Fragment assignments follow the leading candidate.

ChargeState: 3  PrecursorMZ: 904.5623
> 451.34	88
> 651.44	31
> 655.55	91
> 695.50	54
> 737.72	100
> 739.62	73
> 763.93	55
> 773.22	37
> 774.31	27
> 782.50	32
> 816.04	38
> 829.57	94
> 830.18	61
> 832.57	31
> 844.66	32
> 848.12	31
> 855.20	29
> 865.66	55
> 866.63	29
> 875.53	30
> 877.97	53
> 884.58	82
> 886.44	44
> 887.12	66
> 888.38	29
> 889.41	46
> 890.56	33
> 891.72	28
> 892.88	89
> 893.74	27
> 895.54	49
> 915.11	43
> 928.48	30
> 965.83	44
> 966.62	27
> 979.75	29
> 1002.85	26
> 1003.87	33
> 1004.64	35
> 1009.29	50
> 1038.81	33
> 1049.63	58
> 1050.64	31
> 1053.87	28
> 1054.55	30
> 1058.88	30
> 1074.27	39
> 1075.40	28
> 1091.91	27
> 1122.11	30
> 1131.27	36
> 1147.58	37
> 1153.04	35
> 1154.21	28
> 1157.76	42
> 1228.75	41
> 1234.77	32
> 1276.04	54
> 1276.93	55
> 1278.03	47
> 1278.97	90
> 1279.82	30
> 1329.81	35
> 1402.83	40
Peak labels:
mz,ion
451.34,y1
655.55,b6^2 or y12^3
695.50,y3
739.62,b8^2
782.50,y4
844.66,b10^2
965.83,b12^2
1009.29,b13^2
1074.27,y14^2
1122.11,b15-18^2
1131.27,b15^2
1147.58,y15^2
1234.77,y8
1402.83,y10
Sequence: [TMTpro]-IFLAQK[TMTpro]PAPLLESPFK[TMTpro]
Confidence: 0.98
Modified residues: a TMTpro tag on the N-terminus, a TMTpro tag on K6 and a TMTpro tag on K16
Calculated monoisotopic mass: 2710.6607 Da
Bonds covered: 8 of 15
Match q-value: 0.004
Source protein: AP-3 complex subunit beta-1 (AP3B1, O00203)
Taxon: Homo sapiens
Order taken from the database: L3-K6, P7-A8, P9-L10, L11-E12, P14-F15

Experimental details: Taxon: Homo sapiens. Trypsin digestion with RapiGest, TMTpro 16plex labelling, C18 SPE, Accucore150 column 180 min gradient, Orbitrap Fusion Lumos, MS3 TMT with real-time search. Experimental condition: strain: HEK293T; material: cultured cells; extract: AHA-labelled newly synthesized proteins, streptavidin enrichment. Proteins were digested with trypsin. Acquisition: CID on Orbitrap Fusion Lumos. Fragments were measured at unit resolution, so match them within 0.5 m/z.